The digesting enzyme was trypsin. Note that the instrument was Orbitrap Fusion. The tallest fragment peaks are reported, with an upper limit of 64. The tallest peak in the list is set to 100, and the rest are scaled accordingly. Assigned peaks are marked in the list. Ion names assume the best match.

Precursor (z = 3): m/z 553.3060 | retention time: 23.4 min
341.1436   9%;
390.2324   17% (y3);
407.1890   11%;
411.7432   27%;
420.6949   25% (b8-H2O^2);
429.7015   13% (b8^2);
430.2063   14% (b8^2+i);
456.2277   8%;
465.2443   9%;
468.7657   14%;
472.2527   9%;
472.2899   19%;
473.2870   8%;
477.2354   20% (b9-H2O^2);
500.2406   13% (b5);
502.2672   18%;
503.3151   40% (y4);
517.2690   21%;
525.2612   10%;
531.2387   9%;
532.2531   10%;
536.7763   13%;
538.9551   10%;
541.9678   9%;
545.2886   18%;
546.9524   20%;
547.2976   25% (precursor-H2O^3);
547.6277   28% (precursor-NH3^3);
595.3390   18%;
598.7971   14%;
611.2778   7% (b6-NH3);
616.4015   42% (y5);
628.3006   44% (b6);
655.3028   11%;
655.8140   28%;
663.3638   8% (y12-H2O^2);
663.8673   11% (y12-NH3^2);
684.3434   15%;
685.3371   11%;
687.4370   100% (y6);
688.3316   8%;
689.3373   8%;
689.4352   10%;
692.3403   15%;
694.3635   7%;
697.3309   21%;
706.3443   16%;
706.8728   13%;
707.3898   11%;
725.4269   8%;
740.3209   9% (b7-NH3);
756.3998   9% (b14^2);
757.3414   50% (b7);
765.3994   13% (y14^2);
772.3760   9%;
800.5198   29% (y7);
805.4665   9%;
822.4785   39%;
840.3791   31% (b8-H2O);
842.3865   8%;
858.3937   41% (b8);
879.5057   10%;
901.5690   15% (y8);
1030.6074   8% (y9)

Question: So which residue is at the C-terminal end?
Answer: K, that is, lysine.

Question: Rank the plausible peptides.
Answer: KGENAQETLALIKDK - 99%

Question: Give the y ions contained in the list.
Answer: y3, y4, y5, y6, y7, y8, y9 and y14.

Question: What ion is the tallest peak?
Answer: At m/z 687.4370: y6, corresponding to the last 6 residues (ALIKDK), charge 1+.

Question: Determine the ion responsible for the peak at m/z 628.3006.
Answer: The peak at m/z 628.3006 is assigned to b6, which represents the first 6 residues (KGENAQ), charge 1+.